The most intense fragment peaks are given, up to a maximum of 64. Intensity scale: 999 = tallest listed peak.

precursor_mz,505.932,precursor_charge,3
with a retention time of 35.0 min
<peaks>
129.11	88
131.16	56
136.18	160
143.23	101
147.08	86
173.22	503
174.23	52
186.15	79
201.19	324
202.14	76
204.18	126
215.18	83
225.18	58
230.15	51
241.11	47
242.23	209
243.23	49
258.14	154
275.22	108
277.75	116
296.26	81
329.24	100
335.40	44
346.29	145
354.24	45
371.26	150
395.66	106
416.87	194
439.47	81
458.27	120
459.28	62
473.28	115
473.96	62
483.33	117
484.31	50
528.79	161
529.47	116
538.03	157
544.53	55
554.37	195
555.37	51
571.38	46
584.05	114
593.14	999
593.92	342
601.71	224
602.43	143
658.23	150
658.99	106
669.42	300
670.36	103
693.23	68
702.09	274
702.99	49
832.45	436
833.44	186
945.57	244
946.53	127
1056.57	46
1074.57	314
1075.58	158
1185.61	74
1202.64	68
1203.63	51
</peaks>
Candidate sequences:
- ISIQELYDAHAAGK 0.99
Chemical formula: C67H106N18O22
Monoisotopic mass: 1514.7729 Da
Explained intensity: 66%
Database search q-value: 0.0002
Neutral mass: 1514.774 Da
Residues whose order the peaks leave open: none
Assigned peaks:
y(1)-H2O+ or y(3)-H2O++	129.11
imm. Y	136.18
y(1)+	147.08
a(2)+	173.22
y(2)-H2O+	186.15
b(2)+	201.19
y(2)+	204.18
y(5)++	242.23
y(3)-NH3+	258.14
y(3)+	275.22
y(6)++	277.75
b(3)-H2O+	296.26
y(4)-NH3+	329.24
y(7)++	335.40
y(4)+	346.29
y(8)++	416.87
y(12)+++	439.47
y(5)+	483.33
y(5)+ iso1	484.31
y(10)-H2O++	528.79
y(10)++	538.03
y(6)+	554.37
y(6)+ iso1	555.37
b(5)+	571.38
y(11)++	601.71
y(12)++	658.23
y(7)+	669.42
y(7)+ iso1	670.36
y(13)++	702.09
y(8)+	832.45
y(8)+ iso1	833.44
y(9)+	945.57
y(9)+ iso1	946.53
y(10)-H2O+	1056.57
y(10)+	1074.57
y(10)+ iso1	1075.58
y(11)-NH3+	1185.61
y(11)+	1202.64
y(11)+ iso1	1203.63

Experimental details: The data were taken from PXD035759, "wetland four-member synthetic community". Cleaved with trypsin. Instrument: LTQ Orbitrap Elite, HCD. Expect fragment mass errors of up to 0.5 m/z.